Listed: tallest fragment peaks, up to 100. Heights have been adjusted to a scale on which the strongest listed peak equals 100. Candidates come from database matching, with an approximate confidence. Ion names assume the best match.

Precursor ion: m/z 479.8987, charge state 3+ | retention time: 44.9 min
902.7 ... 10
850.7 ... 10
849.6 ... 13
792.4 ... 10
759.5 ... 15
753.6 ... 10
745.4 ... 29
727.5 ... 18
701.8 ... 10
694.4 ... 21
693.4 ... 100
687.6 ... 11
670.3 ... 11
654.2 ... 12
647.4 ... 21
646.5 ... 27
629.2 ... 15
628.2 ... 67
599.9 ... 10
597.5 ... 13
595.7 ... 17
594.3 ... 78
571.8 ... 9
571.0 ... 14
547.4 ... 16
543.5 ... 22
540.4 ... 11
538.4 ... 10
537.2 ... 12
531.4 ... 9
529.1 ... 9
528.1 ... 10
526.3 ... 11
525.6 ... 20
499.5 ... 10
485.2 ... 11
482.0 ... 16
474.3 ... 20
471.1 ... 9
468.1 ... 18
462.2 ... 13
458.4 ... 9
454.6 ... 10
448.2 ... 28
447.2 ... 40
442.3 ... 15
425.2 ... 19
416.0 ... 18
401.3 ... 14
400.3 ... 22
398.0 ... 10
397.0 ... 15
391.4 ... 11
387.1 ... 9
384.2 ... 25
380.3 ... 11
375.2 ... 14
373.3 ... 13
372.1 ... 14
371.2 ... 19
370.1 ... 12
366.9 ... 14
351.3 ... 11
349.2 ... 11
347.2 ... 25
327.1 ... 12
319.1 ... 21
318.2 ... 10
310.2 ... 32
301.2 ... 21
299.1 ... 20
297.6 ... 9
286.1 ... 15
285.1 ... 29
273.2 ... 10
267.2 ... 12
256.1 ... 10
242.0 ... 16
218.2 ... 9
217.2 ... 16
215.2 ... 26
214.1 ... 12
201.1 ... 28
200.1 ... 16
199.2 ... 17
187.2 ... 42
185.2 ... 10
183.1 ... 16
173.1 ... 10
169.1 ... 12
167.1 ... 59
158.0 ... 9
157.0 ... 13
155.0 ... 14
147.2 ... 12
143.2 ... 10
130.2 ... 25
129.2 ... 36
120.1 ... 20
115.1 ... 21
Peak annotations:
120.1,immonium F
129.2,y1-H2O
147.2,y1
310.2,y2
397.0,y6²⁺
425.2,y7²⁺
447.2,y3
525.6,y9²⁺
594.3,y4
628.2,b6-H2O
629.2,b6-H2O 13C
693.4,y5
694.4,y5 13C
745.4,b7
792.4,y6
849.6,y7
Best candidate: QMEAEGVVFHYK
Confidence in the match: almost certain, 99%
Calculated mass: 1436.6758 Da
Mass error: -1.1 ppm
Matched intensity: 29%
Cleavages seen: 8 of 11
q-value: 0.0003
Stretches of unproven order: Q1-E3, A4-E5

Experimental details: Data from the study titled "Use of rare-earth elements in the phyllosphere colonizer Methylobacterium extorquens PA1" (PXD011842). The sample originates from Methylorubrum extorquens PA1. The sample: strain: PA1; material: bacterial cells. Proteolysis was carried out with trypsin. Run on Orbitrap Fusion, fragmented with HCD. Low-resolution MS/MS; allow 0.5 m/z on fragment masses.